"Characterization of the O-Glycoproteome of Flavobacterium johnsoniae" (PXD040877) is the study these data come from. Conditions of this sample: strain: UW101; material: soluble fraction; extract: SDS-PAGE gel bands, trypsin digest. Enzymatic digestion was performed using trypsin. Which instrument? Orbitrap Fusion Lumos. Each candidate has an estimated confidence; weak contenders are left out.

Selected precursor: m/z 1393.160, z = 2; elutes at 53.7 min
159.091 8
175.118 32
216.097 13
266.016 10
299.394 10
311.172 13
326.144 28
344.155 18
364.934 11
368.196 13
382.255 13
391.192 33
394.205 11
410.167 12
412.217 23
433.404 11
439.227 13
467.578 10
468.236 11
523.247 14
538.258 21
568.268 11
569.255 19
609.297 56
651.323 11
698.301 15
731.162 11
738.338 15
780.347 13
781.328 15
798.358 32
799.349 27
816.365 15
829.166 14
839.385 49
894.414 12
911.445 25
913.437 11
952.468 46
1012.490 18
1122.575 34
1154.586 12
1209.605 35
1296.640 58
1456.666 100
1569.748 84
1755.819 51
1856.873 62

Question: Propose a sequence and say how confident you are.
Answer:
* AGNTLEETITWLC(cam)SSGILTEAFSER, 99%

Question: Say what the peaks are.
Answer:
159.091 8 imm. W
175.118 32 y1
216.097 13 int(NT)
266.016 10 unknown
299.394 10 unknown
311.172 13 unknown
326.144 28 b4-H2O
344.155 18 b4
364.934 11 unknown
368.196 13 unknown
382.255 13 unknown
391.192 33 y3
394.205 11 unknown
410.167 12 unknown
412.217 23 unknown
433.404 11 unknown
439.227 13 b5-H2O
467.578 10 unknown
468.236 11 unknown
523.247 14 unknown
538.258 21 y4
568.268 11 b6-H2O
569.255 19 b6-NH3
609.297 56 y5
651.323 11 unknown
698.301 15 b7-NH3
731.162 11 unknown
738.338 15 y6
780.347 13 unknown
781.328 15 unknown
798.358 32 b8-H2O
799.349 27 b8-NH3
816.365 15 b8
829.166 14 unknown
839.385 49 y7
894.414 12 unknown
911.445 25 b9-H2O
913.437 11 unknown
952.468 46 y8
1012.490 18 b10-H2O
1122.575 34 y10
1154.586 12 unknown
1209.605 35 y11
1296.640 58 y12
1456.666 100 y13
1569.748 84 y14
1755.819 51 y15
1856.873 62 y16

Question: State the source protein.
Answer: Knr4/Smi1-like domain-containing protein (Fjoh_1323, A5FKB2), residues 131 to 155.

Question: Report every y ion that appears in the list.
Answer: y1, y3, y4, y5, y6, y7, y8, y10, y11, y12, y13, y14, y15 and y16.